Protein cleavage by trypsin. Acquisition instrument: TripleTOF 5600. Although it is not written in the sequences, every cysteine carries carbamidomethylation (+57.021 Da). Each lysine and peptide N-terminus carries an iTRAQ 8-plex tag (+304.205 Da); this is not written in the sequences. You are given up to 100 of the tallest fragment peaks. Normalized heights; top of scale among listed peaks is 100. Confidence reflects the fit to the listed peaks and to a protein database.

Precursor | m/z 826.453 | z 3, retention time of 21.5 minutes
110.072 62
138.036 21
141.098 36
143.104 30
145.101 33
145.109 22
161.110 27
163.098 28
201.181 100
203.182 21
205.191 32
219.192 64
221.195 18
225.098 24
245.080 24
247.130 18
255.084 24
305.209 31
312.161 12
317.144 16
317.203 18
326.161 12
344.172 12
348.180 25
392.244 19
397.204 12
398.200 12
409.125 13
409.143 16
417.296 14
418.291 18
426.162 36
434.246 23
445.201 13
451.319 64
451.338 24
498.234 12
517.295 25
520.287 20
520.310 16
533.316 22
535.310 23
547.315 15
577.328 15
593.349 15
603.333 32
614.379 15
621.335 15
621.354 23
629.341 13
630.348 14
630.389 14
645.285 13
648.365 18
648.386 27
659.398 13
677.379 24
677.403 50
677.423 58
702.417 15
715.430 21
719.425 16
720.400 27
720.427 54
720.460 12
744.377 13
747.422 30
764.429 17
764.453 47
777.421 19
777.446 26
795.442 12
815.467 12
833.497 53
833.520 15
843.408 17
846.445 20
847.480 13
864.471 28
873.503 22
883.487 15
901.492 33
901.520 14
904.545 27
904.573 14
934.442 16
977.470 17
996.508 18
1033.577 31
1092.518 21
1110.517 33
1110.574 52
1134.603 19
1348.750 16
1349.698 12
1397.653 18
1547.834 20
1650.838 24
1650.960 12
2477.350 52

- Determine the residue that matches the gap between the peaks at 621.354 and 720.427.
  Gap: 99.073 | Match: valine (V) | Residue mass: 99.068

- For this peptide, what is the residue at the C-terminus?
  Lysine (K)

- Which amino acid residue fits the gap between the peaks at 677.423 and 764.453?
  Taking the difference yields 87.030, in agreement with serine (S), residue mass 87.032.

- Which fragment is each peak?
  - 110.072: imm. H
- 392.244: b1
- 451.319: y1
- 520.310: b2
- 593.349: a3
- 603.333: b3-H2O
- 621.354: b3
- 659.398: y3-H2O
- 677.423: y3
- 702.417: b4-H2O
- 720.427: b4
- 747.422: y4-NH3
- 764.453: y4
- 833.497: b5
- 883.487: y5-H2O
- 901.492: y5
- 904.545: b6
- 1033.577: b7
- 1348.750: b10
- 2477.350: precursor

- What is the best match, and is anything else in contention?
  SQTVIAETVDEVHSPEK (0.99)

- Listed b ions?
  b1, b2, b3, b4, b5, b6, b7 and b10.